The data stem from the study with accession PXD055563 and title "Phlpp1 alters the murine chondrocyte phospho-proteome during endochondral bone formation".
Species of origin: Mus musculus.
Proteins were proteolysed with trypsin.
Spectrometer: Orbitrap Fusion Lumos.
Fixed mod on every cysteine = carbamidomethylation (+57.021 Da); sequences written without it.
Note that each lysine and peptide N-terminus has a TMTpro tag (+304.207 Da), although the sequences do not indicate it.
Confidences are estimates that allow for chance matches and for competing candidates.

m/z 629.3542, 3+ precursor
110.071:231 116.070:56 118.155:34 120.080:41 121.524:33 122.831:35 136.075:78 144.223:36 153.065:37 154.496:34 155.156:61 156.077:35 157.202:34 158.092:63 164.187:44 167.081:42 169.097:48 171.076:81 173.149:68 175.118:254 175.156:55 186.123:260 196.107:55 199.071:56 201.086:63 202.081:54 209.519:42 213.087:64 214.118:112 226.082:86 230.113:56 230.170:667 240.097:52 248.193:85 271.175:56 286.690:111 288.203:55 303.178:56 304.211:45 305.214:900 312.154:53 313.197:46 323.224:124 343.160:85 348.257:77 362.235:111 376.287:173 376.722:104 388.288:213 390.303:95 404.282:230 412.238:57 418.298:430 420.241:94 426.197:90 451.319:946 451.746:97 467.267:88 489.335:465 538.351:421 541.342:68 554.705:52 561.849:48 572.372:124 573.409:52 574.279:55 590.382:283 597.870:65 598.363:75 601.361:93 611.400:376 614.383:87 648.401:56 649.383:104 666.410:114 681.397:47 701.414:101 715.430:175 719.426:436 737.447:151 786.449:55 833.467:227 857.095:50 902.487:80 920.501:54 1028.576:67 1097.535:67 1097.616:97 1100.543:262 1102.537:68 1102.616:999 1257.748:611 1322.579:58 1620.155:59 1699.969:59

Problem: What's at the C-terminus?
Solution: Lysine, written K.

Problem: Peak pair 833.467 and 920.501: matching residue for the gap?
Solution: With a residue mass of 87.032, serine (S) matches the gap of 87.034.

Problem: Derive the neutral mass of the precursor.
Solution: It is 1885.041 Da, since (m/z − 1.00728) × 3 gives that value.

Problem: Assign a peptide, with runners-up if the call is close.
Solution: IATENSTQAQSK [near certain, 99%]

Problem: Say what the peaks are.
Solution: 451.32 -> y_1 | 538.35 -> y_2 | 666.41 -> y_3 | 737.45 -> y_4 | 418.30 -> b_1 | 489.34 -> b_2 | 590.38 -> b_3 | 719.43 -> b_4 | 833.47 -> b_5 | 920.50 -> b_6 | 648.40 -> y_3-18 | 649.38 -> y_3-17 | 572.37 -> b_3-18 | 701.41 -> b_4-18 | 902.49 -> b_6-18 | 390.30 -> a_1 | 305.21 -> intact tag

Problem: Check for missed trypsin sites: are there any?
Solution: None present.

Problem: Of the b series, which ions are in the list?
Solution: b1, b2, b3, b4, b5 and b6.

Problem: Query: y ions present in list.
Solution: y1, y2, y3 and y4.